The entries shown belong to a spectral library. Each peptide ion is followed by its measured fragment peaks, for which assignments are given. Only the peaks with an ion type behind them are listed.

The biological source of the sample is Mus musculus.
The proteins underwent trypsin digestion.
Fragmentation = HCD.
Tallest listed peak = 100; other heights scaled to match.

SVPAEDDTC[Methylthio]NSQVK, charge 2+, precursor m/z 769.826
129.102   7 "y1-H2O"
130.086   3 "y1-NH3"
147.113   9 "y1"
159.113   24 "a2"
169.097   28 "b2-H2O"
187.108   8 "b2"
201.086   1 "int(AE)"
246.181   5 "y2"
298.139   12 "int(PAE)"
413.166   9 "int(PAED)"
461.271   3 "y4"
528.194   7 "int(PAEDD)"
575.314   2 "y5"
667.772   9 "y12-H2O++"
676.776   100 "y12++"
724.313   7 "y6"
825.360   13 "y7"
940.386   13 "y8"
1055.413   22 "y9"
1166.443   5 "y10-H2O"
1184.456   33 "y10"
1255.492   28 "y11"
1352.547   19 "y12"
ID confidence: 0.99